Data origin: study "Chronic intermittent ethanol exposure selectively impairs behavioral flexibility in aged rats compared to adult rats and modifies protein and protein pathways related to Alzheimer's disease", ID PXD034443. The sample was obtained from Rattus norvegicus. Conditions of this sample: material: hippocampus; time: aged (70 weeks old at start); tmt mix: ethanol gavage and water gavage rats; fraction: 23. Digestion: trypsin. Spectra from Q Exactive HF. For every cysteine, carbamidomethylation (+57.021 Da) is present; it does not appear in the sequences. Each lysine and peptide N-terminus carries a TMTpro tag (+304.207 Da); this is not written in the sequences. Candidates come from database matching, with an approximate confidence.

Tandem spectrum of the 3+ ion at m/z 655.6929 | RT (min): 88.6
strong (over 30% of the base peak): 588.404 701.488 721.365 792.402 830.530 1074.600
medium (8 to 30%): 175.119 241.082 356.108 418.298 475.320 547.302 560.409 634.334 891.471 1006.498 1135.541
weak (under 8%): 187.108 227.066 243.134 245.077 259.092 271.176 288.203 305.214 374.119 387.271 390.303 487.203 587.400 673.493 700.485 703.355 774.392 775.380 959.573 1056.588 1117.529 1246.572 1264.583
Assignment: LGLIEEDVASSCVLR, 99%
Calculated monoisotopic mass: 1964.0573 Da; Error: -0.2 ppm; Source protein: Serine/arginine repetitive matrix 2 (Srrm2, A0A8I6A2Y2); Location: 1135-1149; Taxon: Rattus norvegicus; Neutral mass: 1964.057 Da; Order taken from the database: none
Fragment matches: 175.12: y(1), 227.07: int ED-18, 241.08: int EE-18, 243.13: int IE, 245.08: int ED, 259.09: int EE, 271.18: y(2)-17, 288.20: y(2), 305.21: tag ion, 356.11: int EED-18, 374.12: int EED, 387.27: y(3), 390.30: a(1), 418.30: b(1), 475.32: b(2), 487.20: int IEED, 547.30: y(4), 560.41: a(3), 588.40: b(3), 634.33: y(5), 673.49: a(4), 701.49: b(4), 703.36: y(6)-18, 721.37: y(6), 774.39: y(14)(2+), 775.38: y(7)-17, 792.40: y(7), 830.53: b(5), 891.47: y(8), 959.57: b(6), 1006.50: y(9), 1056.59: b(7)-18, 1074.60: b(7), 1117.53: y(10)-18, 1135.54: y(10), 1246.57: y(11)-18, 1264.58: y(11)